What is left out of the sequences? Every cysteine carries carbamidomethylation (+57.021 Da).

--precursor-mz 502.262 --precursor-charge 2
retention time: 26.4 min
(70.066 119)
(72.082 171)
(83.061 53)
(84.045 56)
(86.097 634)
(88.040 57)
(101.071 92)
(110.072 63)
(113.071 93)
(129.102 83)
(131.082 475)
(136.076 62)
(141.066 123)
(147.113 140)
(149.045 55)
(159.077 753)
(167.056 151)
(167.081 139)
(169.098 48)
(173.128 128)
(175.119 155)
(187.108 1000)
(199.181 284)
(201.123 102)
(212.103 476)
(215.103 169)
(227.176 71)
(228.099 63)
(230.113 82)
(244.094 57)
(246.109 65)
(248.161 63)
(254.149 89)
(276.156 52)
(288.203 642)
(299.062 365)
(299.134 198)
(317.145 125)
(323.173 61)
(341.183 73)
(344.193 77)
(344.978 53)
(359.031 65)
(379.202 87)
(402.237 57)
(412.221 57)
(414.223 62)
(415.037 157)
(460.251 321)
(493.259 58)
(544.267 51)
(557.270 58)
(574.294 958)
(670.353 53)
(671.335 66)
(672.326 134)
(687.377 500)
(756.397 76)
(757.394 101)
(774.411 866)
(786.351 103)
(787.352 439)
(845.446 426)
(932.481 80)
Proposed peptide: ASASLNGDLR
Conf.: confident, 99%
Other candidates: none found
Modified residues: none
Protein match: Ubiquitin carboxyl-terminal hydrolase 34 (USP34, Q70CQ2)
Location: 3285-3294
Species: Homo sapiens
Stretches of unproven order: G7-D8
Assigned peaks:
- 86.097: immonium L/I
- 88.040: immonium D
- 131.082: a2
- 141.066: b2-H2O
- 159.077: b2
- 173.128: int SL-CO
- 175.119: y1
- 201.123: int SL
- 212.103: b3-H2O
- 228.099: int SAS-H2O
- 230.113: b3
- 246.109: int SAS
- 288.203: y2
- 299.134: b4-H2O
- 317.145: b4
- 344.193: y6^2
- 412.221: b5-H2O
- 414.223: y8-H2O^2
- 460.251: y4
- 493.259: precursor-H2O^2
- 544.267: b6
- 557.270: y5-NH3
- 574.294: y5
- 670.353: y6-NH3
- 687.377: y6
- 756.397: y7-H2O
- 774.411: y7
- 845.446: y8
- 932.481: y9

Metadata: Material from Homo sapiens was analysed. Sample details: strain: U2OS; extract: His10-SUMO-2 conjugate purification (denaturing). Digest: trypsin. Fragmentation = HCD.